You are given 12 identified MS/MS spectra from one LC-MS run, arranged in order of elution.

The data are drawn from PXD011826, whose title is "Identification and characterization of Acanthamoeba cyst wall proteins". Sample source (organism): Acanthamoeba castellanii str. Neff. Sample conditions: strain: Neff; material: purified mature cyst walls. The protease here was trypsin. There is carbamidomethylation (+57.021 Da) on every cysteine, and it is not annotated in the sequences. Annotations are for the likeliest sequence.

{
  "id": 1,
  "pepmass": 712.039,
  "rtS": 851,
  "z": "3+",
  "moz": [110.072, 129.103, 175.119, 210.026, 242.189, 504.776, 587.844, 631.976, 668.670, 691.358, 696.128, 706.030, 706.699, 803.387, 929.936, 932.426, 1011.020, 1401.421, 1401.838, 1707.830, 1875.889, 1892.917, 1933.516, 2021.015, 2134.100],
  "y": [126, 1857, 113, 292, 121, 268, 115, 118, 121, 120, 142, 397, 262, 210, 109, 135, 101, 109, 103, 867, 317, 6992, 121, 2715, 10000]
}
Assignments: 110.072 (immonium H), 175.119 (y1), 242.189 (b2), 706.030 (prec-H2O 3+), 803.387 (y7), 932.426 (y8), 1011.020 (y18 2+), 1707.830 (y15), 1875.889 (y17-NH3), 1892.917 (y17), 2021.015 (y18), 2134.100 (prec)
Possible peptides:
1) LKGQGQRPVTHEEGEELAR [90%]
Molecular formula: C89H148N30O31; Taxon: Acanthamoeba castellanii

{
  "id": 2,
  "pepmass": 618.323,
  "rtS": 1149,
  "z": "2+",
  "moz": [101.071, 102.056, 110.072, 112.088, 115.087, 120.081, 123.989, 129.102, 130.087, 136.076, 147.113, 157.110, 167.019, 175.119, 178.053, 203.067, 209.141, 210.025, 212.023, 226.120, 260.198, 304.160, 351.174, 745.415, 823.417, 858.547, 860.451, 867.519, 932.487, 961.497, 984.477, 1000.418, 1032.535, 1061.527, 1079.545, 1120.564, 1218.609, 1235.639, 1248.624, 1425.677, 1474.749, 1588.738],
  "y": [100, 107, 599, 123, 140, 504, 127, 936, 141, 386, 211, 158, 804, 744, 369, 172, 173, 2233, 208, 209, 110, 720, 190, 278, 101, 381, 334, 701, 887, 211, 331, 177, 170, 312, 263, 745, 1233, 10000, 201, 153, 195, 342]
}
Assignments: 101.071 (immonium Q), 102.056 (immonium E), 112.088 (immonium R-NH3), 136.076 (immonium Y), 157.110 (y1-H2O), 175.119 (y1), 304.160 (y2), 932.487 (b7), 1061.527 (b8), 1079.545 (y8), 1235.639 (prec)
Possible peptides:
1) RQELYLEER [90%]
Molecular formula: C53H86N16O18; Taxon: Acanthamoeba castellanii

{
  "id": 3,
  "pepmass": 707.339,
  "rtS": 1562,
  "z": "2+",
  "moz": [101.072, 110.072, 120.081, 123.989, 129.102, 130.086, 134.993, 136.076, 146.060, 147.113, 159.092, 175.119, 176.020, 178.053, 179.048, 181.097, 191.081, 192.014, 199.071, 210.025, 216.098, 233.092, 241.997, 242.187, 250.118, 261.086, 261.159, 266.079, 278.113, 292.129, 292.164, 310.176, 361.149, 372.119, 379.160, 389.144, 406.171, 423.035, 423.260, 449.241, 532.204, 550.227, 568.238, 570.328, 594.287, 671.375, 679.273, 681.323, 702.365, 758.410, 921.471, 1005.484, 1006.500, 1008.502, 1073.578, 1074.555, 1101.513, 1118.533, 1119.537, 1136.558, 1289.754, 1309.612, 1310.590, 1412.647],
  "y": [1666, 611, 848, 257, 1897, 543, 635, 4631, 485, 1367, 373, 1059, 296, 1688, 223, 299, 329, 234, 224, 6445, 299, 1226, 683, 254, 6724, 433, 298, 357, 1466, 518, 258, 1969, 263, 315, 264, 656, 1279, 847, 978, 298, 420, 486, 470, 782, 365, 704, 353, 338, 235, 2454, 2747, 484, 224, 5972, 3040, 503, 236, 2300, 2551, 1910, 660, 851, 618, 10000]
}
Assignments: 101.072 (immonium Q), 120.081 (immonium F), 129.102 (y1-H2O), 130.086 (y1-NH3), 136.076 (immonium Y), 147.113 (y1), 216.098 (int(QS)), 250.118 (a2), 261.086 (b2-NH3), 261.159 (int(FI)), 278.113 (b2), 292.129 (int(YQ)), 292.164 (y2-H2O), 310.176 (y2), 361.149 (int(YQS-H2O)), 379.160 (int(YQS)), 389.144 (b3-NH3), 406.171 (b3), 423.260 (y3), 449.241 (int(STFI)), 570.328 (y4), 671.375 (y5), 758.410 (y6), 921.471 (y7), 1008.502 (y8), 1119.537 (y9-NH3), 1136.558 (y9)
Possible peptides:
1) NYQSYSTFIYK [99%]
Molecular formula: C67H92N14O20; Taxon: Acanthamoeba castellanii

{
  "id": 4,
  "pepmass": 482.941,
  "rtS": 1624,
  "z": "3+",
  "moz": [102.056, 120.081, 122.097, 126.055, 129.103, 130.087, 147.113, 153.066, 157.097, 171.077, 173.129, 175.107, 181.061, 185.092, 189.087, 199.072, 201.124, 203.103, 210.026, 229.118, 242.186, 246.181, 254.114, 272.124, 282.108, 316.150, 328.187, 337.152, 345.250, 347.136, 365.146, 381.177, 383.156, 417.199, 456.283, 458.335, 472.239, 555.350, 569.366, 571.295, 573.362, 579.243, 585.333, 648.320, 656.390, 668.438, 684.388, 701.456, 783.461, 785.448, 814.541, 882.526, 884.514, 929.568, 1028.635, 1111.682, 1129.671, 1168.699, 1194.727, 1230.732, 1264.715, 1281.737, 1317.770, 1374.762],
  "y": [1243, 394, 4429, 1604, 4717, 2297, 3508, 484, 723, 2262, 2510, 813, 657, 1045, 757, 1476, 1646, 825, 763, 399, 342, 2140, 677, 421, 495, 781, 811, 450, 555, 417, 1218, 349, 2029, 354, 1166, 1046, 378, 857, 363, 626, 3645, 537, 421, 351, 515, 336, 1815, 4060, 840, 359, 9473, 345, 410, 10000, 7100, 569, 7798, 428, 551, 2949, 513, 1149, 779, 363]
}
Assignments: 102.056 (a1), 129.103 (y1-H2O), 130.087 (y1-NH3), 147.113 (y1), 173.129 (y3 2+), 175.107 (int(TT-CO)), 185.092 (int(TT-H2O)), 189.087 (a2), 199.072 (b2-H2O), 201.124 (int(TV)), 203.103 (int(TT)), 229.118 (int(DL)), 242.186 (int(LK)), 246.181 (y2), 316.150 (int(TVD)), 328.187 (int(VDL)), 345.250 (y3), 417.199 (int(TTVD)), 456.283 (y8-H2O 2+), 458.335 (y4), 472.239 (int(DLKD)), 555.350 (y5-H2O), 573.362 (y5), 701.456 (y6), 814.541 (y7), 929.568 (y8), 1028.635 (y9), 1111.682 (y10-H2O), 1230.732 (y11), 1317.770 (y12)
Possible peptides:
1) ESTTVDLKDLVVK [99%]
Molecular formula: C63H111N15O23; Taxon: Acanthamoeba castellanii

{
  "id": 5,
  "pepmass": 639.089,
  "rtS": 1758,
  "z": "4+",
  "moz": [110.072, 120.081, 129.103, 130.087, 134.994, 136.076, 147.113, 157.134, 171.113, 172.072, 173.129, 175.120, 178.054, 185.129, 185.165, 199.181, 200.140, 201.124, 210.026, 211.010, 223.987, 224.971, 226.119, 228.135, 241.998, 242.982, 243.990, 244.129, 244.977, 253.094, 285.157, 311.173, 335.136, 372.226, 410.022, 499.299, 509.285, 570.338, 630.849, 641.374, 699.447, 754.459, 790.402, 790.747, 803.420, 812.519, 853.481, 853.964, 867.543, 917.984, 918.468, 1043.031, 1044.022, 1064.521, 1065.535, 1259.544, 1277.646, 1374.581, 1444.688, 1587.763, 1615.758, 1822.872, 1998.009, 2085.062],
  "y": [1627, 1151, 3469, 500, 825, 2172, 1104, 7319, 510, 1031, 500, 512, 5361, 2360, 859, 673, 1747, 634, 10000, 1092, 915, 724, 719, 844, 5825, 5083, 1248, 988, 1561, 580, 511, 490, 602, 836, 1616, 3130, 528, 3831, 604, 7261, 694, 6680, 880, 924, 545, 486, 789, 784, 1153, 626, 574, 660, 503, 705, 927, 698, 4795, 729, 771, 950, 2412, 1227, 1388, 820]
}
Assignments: 110.072 (immonium H), 136.076 (immonium Y), 157.134 (a2), 175.120 (y1), 185.129 (b2), 228.135 (int(GAV)), 285.157 (int(LGN)), 499.299 (y5), 570.338 (y6), 641.374 (y7), 754.459 (y8), 790.402 (y22 3+), 853.481 (y16 2+), 867.543 (y9), 917.984 (y17 2+), 1043.031 (y19 2+), 1998.009 (y18), 2085.062 (y19)
Possible peptides:
1) ALGNLSYEHEESIDKIIAAGAVPR [90%]
Molecular formula: C112H181N31O37; Taxon: Acanthamoeba castellanii

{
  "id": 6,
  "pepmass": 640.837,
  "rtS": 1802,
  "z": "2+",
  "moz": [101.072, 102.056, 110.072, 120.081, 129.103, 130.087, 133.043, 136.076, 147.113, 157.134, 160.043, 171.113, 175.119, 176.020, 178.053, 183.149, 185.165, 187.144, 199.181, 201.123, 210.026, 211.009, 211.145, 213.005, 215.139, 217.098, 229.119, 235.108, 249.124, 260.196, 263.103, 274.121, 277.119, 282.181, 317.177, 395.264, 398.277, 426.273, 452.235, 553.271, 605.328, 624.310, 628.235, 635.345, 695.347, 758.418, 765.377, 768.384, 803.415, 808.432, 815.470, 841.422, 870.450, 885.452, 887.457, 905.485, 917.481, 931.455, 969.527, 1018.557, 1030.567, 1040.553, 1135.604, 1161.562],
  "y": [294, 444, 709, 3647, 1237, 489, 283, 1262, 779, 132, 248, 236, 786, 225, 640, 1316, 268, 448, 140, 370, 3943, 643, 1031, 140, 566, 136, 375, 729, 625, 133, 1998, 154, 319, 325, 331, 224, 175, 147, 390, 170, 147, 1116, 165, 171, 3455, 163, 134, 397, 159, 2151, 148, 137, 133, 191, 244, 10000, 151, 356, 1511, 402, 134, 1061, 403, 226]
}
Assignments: 120.081 (immonium F), 136.076 (immonium Y), 175.119 (y1), 183.149 (int(LP-CO)), 201.123 (int(DL-CO)), 211.145 (int(LP)), 229.119 (int(DL)), 235.108 (a2), 263.103 (b2), 282.181 (int(PLA)), 395.264 (int(LPLA)), 553.271 (y4), 624.310 (y5), 695.347 (y6), 808.432 (y7), 905.485 (y8)
Possible peptides:
1) FDLPLAANTYR [99%]
Molecular formula: C59H89N15O17; Taxon: Acanthamoeba castellanii

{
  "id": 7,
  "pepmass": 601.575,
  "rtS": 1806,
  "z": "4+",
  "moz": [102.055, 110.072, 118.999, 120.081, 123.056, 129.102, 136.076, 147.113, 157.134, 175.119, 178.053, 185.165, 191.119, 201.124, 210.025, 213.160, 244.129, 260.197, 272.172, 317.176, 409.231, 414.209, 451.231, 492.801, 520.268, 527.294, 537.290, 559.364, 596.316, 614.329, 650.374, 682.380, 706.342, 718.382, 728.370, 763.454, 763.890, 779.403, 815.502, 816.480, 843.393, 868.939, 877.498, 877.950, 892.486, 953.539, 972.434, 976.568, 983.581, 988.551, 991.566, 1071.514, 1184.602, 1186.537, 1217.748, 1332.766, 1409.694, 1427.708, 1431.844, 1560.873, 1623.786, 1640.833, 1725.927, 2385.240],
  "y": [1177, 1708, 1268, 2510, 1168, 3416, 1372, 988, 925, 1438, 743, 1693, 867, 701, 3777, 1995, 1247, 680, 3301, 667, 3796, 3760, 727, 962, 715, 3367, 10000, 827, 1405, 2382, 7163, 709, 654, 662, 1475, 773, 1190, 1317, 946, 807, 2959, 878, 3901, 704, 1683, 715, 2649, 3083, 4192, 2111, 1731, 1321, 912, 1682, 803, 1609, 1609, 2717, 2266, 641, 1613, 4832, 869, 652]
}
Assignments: 102.055 (immonium E), 110.072 (immonium H), 175.119 (y1), 185.165 (int(IV-CO)), 201.124 (int(LS)), 213.160 (int(IV)), 244.129 (int(DK)), 272.172 (y2), 317.176 (y5-NH3 2+), 409.231 (y3), 414.209 (b4), 520.268 (y4-NH3), 527.294 (b5), 537.290 (y4), 596.316 (b6-H2O), 614.329 (b6), 650.374 (y5), 728.370 (b7), 763.454 (y6), 763.890 (b14 2+), 843.393 (b8), 868.939 (b16-NH3 2+), 877.498 (y7), 972.434 (b9), 976.568 (y8), 1071.514 (b10), 1186.537 (b11), 1217.748 (y10), 1332.766 (y11), 1409.694 (b13-H2O), 1427.708 (b13), 1431.844 (y12), 1560.873 (y13), 1623.786 (b15-NH3), 1640.833 (b15)
Possible peptides:
1) RAGELSNDEVDKIVNIIQHPR [99%]
Molecular formula: C102H171N33O34; Taxon: Acanthamoeba castellanii

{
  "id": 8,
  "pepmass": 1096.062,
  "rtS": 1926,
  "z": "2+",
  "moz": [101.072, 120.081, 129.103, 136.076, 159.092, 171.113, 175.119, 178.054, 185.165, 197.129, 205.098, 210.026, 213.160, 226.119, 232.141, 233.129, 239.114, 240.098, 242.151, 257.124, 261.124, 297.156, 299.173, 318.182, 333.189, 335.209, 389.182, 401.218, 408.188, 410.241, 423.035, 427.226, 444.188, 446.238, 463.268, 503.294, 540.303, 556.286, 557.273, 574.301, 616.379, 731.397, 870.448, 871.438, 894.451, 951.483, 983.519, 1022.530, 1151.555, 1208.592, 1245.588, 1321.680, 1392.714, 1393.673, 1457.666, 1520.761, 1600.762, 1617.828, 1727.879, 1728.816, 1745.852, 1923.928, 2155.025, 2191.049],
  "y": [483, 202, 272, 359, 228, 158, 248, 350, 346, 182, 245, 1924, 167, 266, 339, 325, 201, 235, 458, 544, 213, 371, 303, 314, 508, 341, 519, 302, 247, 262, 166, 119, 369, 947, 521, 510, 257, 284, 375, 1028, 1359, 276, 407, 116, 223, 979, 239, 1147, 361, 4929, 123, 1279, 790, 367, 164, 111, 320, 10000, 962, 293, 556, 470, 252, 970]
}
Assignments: 101.072 (immonium Q), 120.081 (immonium F), 136.076 (immonium Y), 171.113 (int(GL)), 175.119 (y1), 205.098 (b2), 226.119 (int(QP)), 232.141 (y2), 242.151 (int(LQ)), 257.124 (int(QQ)), 297.156 (int(PQA)), 299.173 (int(GLQ)), 318.182 (b3), 333.189 (y3), 410.241 (int(PQAI)), 446.238 (b4), 503.294 (y5), 556.286 (b5-H2O), 557.273 (b5-NH3), 574.301 (b5), 616.379 (y6), 870.448 (b8), 951.483 (y9), 1022.530 (y10), 1208.592 (y12), 1321.680 (y13), 1392.714 (y14), 1520.761 (y15), 1617.828 (y16), 1727.879 (y17-H2O), 1728.816 (b17-NH3), 1745.852 (b17)
Possible peptides:
1) FGLQQPQAIGEAGYDLGITGR [99%]
Molecular formula: C97H151N27O31; Taxon: Acanthamoeba castellanii

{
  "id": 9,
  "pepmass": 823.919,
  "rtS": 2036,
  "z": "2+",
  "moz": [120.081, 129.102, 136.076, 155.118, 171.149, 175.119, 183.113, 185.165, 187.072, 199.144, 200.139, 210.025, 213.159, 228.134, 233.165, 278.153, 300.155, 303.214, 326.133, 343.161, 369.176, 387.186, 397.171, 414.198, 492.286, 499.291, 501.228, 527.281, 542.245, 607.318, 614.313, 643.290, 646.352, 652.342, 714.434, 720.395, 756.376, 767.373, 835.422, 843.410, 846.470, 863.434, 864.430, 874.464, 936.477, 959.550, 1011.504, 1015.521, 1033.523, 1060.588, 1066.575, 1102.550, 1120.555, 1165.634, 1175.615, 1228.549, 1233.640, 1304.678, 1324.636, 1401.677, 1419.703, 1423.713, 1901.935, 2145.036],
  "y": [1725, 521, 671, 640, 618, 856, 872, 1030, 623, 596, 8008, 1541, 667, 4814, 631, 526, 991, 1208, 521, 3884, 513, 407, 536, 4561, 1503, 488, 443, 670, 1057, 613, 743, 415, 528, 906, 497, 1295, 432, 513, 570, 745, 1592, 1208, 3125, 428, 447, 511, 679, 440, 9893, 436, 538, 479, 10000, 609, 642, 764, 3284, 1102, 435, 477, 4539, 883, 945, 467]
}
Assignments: 129.102 (y1-H2O), 187.072 (int(DA)), 200.139 (a2), 228.134 (b2), 278.153 (y2), 300.155 (int(IDA)), 326.133 (b3-NH3), 343.161 (b3), 387.186 (int(DALS)), 397.171 (b4-NH3), 414.198 (b4), 492.286 (y4), 499.291 (a5), 527.281 (b5), 542.245 (int(PTDLD)), 607.318 (y5), 614.313 (b6), 643.290 (int(PTDLDT)), 720.395 (y6), 835.422 (y7), 936.477 (y8), 1015.521 (y9-H2O), 1033.523 (y9), 1102.550 (y10-H2O), 1120.555 (y10), 1233.640 (y11), 1304.678 (y12), 1419.703 (y13)
Possible peptides:
1) NIDALSPTDLDTLMK [99%]
Molecular formula: C70H119N17O26S; Taxon: Acanthamoeba castellanii

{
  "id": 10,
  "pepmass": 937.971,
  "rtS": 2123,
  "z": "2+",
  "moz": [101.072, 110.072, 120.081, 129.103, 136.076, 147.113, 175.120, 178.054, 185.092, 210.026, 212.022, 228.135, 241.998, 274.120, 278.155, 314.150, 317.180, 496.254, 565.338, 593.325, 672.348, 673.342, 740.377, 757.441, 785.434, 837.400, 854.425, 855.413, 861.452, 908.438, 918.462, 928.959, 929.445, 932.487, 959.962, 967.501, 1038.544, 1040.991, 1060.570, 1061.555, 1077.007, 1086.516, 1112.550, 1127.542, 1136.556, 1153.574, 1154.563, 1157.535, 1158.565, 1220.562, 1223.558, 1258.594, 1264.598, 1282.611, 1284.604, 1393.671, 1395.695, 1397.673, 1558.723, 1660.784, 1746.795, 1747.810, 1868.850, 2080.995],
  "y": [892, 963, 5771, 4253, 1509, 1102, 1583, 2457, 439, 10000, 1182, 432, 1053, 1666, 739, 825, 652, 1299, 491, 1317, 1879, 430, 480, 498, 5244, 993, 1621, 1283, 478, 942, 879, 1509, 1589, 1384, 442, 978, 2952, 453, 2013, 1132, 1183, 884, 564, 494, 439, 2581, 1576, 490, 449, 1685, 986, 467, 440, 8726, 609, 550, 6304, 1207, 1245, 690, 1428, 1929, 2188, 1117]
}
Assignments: 136.076 (immonium Y), 175.120 (y1), 317.180 (b3), 496.254 (y4), 565.338 (a5), 593.325 (b5), 740.377 (y6), 837.400 (b7), 854.425 (y7), 908.438 (b8), 928.959 (prec-H2O 2+), 929.445 (prec-NH3 2+), 967.501 (y8), 1038.544 (y9), 1136.556 (y10-NH3), 1153.574 (y10), 1264.598 (y11-H2O), 1282.611 (y11), 1395.695 (y12)
Possible peptides:
1) KSTYIEDAINMLGTYR [99%]
Molecular formula: C82H131N21O27S; Taxon: Acanthamoeba castellanii

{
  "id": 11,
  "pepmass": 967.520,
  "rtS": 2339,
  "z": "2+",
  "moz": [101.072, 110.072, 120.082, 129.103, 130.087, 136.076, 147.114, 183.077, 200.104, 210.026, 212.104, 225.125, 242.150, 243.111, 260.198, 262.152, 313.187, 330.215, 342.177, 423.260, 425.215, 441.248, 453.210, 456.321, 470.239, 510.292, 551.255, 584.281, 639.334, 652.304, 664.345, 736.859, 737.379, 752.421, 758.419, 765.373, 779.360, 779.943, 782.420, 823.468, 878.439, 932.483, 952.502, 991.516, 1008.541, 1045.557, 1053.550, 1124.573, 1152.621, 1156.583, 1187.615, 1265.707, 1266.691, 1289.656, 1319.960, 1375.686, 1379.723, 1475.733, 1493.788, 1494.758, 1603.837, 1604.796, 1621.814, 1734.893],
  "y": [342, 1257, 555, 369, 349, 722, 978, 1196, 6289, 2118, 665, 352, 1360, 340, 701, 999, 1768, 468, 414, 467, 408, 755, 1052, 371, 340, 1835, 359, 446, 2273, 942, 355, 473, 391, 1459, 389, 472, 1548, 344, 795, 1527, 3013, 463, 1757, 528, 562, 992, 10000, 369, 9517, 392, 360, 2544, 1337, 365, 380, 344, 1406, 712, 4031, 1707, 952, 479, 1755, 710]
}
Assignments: 101.072 (immonium Q), 129.103 (y1-H2O), 130.087 (y1-NH3), 136.076 (immonium Y), 147.114 (y1), 183.077 (b2-NH3), 200.104 (b2), 242.150 (int(QL)), 243.111 (int(QN)), 260.198 (y2), 313.187 (b3), 342.177 (int(NNL)), 423.260 (y3), 441.248 (b4), 470.239 (int(LQNN)), 510.292 (y4), 639.334 (y5), 652.304 (b6-NH3), 752.421 (y6), 782.420 (b7), 823.468 (y7), 952.502 (y8), 1053.550 (y9), 1152.621 (y10), 1265.707 (y11), 1379.723 (y12), 1493.788 (y13), 1494.758 (b14-NH3), 1603.837 (y14-H2O), 1604.796 (y14-NH3)
Possible peptides:
1) AQLQNNLVTEAIESYIK [99%]
Molecular formula: C85H140N22O29; Taxon: Acanthamoeba castellanii

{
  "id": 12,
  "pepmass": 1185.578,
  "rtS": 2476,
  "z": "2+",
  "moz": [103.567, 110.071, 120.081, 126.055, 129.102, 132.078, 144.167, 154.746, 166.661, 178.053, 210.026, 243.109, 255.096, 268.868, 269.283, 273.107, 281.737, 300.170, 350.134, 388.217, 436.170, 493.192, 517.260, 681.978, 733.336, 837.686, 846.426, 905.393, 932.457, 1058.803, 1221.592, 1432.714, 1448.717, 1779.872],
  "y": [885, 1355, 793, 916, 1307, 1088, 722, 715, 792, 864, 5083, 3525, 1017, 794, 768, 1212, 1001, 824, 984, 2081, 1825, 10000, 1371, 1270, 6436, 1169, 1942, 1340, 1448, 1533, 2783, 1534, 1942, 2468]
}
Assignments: 120.081 (immonium F), 129.102 (y1-H2O), 255.096 (b2-H2O), 273.107 (b2), 350.134 (int(EYG)), 388.217 (y4), 436.170 (b3), 493.192 (b4), 517.260 (y5), 733.336 (y7), 846.426 (y8), 905.393 (b8-NH3), 1221.592 (y11), 1448.717 (y13)
Possible peptides:
1) (ac)-TEYGVQTTNLFDLLSEEGPSK [90%]
Molecular formula: C104H160N24O39; Taxon: Acanthamoeba castellanii